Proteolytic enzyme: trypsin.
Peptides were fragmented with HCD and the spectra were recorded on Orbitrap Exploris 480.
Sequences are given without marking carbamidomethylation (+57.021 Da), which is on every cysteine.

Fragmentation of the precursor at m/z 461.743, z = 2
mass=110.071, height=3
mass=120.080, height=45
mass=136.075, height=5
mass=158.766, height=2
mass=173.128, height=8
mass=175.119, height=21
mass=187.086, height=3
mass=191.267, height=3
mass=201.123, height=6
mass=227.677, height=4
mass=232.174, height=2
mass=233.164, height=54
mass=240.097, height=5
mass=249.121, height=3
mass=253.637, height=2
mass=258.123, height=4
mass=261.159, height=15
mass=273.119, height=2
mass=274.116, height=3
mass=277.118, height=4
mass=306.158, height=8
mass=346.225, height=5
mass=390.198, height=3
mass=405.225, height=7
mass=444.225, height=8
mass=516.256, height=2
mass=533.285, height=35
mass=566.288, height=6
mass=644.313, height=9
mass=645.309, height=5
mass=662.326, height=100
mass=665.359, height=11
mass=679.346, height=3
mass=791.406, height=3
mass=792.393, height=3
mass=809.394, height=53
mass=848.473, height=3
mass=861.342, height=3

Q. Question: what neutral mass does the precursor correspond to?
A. Result 921.471 Da; calc: (m/z − 1.00728) × 2.

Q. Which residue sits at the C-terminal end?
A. Arginine, i.e. R.

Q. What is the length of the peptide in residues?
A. Peptide length = 7 residues.

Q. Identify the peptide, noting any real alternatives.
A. LFEQVMR (very high)

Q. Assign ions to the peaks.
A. 662.326 [y5], 233.164 [a2], 809.394 [y6], 120.080 [immonium F], 533.285 [y4], 175.119 [y1], 261.159 [b2], 644.313 [y5-H2O], 306.158 [y2], 405.225 [y3], 277.118 [internal-FE], 249.121 [internal-FE-CO], 390.198 [b3], 516.256 [y4-NH3]

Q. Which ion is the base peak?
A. Assignment for m/z 662.326: y5, i.e. the last 5 residues (EQVMR), charge 1+.